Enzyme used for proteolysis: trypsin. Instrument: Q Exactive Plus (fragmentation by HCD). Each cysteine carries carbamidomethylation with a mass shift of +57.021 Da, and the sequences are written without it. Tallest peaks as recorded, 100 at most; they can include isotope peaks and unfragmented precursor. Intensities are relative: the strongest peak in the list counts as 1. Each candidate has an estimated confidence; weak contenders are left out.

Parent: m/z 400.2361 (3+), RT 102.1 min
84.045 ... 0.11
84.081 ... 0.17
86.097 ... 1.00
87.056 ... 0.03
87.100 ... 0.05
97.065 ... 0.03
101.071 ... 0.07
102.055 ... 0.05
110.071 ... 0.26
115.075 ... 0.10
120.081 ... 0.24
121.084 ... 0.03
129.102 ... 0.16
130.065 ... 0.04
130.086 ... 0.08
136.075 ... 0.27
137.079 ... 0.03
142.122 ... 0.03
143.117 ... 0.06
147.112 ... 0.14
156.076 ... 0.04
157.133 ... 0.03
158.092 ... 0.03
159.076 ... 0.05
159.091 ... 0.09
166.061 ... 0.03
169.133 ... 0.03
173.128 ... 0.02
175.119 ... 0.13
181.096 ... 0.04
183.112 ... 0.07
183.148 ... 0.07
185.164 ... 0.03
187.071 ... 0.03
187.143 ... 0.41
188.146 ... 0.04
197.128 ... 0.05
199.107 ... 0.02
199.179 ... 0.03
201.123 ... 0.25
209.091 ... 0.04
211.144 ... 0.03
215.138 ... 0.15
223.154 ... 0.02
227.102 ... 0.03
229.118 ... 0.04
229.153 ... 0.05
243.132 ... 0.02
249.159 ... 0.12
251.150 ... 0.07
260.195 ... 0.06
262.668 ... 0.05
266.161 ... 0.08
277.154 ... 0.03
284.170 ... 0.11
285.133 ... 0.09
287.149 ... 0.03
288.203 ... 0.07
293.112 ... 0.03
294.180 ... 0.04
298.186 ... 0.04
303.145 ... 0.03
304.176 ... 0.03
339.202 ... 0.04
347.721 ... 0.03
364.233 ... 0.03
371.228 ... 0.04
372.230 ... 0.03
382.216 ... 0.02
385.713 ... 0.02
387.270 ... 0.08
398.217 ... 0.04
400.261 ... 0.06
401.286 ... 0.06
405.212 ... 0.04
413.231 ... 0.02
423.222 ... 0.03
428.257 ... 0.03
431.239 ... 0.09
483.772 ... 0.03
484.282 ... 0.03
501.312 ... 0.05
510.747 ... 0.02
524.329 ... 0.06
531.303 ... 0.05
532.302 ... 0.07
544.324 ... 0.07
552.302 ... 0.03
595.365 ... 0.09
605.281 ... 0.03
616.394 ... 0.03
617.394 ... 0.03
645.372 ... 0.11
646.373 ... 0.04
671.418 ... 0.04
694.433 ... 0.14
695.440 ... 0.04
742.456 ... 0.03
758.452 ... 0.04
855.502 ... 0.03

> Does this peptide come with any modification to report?
None.

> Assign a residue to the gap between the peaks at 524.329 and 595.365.
Measured gap 71.036 versus residue mass 71.037: a match to alanine (A).

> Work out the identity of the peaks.
175.119 = y1 +R, 288.203 = y2 +I, 387.270 = y3 +V, 524.329 = y4 +H, 262.668 = y4++, 595.365 = y5 +A, 298.186 = y5++, 694.433 = y6 +V, 347.721 = y6++, 229.118 = b2 +DL, 158.092 = y1-NH3, 201.123 = a2, 86.097 = L/I immonium, 110.071 = H immonium, 136.075 = Y immonium, 87.100 = L/I immonium isotope, 137.079 = Y immonium isotope, 695.440 = y6 isotope

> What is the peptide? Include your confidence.
DLYIVAHVIR
Reliability: 99%
Lower-ranked matches: none close

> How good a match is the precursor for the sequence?
The calculated m/z is 400.2363, so the error is -0.4 ppm.

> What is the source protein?
Dedicator of cytokinesis protein 3 (Dock3, Q8CIQ7), residues 286 to 295.

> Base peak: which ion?
mz=86.097; ion=L/I immonium; description=the immonium ion of leucine or isoleucine

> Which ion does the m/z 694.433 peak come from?
m/z 694.433 is due to y6, that is, the last 6 residues (VAHVIR), charge 1+.